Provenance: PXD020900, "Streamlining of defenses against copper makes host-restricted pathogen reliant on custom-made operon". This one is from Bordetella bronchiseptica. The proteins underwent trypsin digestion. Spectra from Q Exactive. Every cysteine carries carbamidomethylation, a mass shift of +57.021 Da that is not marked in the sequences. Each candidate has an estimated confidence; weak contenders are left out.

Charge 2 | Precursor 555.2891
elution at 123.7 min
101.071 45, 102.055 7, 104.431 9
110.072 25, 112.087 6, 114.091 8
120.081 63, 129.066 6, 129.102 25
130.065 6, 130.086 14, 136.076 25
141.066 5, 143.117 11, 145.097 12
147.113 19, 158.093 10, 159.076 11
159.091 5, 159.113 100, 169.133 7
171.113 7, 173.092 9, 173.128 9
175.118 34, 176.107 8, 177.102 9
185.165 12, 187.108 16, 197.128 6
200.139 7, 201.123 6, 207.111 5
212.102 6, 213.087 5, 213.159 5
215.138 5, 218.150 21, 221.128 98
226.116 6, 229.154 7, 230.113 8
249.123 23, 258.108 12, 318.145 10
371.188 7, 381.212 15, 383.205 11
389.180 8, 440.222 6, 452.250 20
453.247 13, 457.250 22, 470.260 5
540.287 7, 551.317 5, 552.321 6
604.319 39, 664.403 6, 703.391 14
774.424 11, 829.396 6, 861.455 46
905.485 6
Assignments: y1 +R (175.118), y4 +GPQ (457.250), y5 +F (604.319), y6 +V (703.391), y7 +A (774.424), y8 +S (861.455), b2 +TF (249.123), y1-17 (158.093), y3-17 (383.205), y4-17 (440.222), b3-18 (318.145), b4-18 (389.180), a2 (221.128), Q immonium (101.071), R-17 immonium (112.087), F immonium (120.081)
Match: TFSAVFGPQR [99%]
Mods: none; Theoretical neutral mass: 1108.5665 Da; Mass error: -2.6 ppm; Intensity explained: 44%; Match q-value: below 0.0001; Protein: Glutathione S-transferase (gst, A0ABR4RJA4); Position in protein: 104-113; Taxon: Bordetella bronchiseptica; Order taken from the database: T1-F2, G7-Q9
Probably co-isolated: SVQELVAYAK (2+), giving y1 (147.113), b2 (187.108), y2 (218.150), y3 (381.212), y4 (452.250), y5 (551.317), y6 (664.403)